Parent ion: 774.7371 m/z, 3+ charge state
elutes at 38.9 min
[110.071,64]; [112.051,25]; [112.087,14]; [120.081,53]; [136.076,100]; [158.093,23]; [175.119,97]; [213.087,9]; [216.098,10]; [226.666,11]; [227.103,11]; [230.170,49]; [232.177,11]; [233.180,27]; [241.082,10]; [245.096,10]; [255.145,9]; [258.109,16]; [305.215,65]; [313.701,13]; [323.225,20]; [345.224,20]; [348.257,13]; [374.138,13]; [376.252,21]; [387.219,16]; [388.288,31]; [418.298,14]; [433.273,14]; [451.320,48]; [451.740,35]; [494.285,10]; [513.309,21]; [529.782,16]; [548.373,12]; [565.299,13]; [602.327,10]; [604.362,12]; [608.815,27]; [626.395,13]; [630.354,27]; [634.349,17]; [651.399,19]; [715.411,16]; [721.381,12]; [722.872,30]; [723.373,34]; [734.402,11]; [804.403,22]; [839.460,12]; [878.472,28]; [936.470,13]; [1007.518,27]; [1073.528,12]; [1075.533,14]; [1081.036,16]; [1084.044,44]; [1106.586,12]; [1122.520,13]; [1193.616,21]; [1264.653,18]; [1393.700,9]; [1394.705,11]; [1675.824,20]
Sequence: [TMTpro]-GREPANEASVEYLQEVAR (almost certain)
Mods: a TMTpro tag on the N-terminus | Precursor error: -1.8 ppm | Explained intensity: 45% | Organism: Homo sapiens | Precursor neutral mass: 2321.189 Da
Assigned peaks: imm Y = 136.076, y1 = 175.119, intact tag = 305.215, b11(2+) isotope = 723.373, b11(2+) = 722.872, y7 = 878.472, b9(2+) = 608.815, b3-17 = 630.354, y8 = 1007.518, y1-17 = 158.093, b12(2+) = 804.403, y10 = 1193.616, y15 = 1675.824, y3 = 345.224, y11 = 1264.653, y6 = 715.411, b7(2+) = 529.782, imm R-17 = 112.087, b8(2+) = 565.299, y9 = 1106.586, y12 isotope = 1394.705, y5 = 602.327, y12 = 1393.700

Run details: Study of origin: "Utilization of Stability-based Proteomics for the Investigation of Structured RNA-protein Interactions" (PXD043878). Biological source: Homo sapiens. Conditions of this sample: strain: LNCaP; material: nuclear lysate. Protein cleavage by trypsin. Instrument and fragmentation method: Orbitrap Exploris 480, HCD.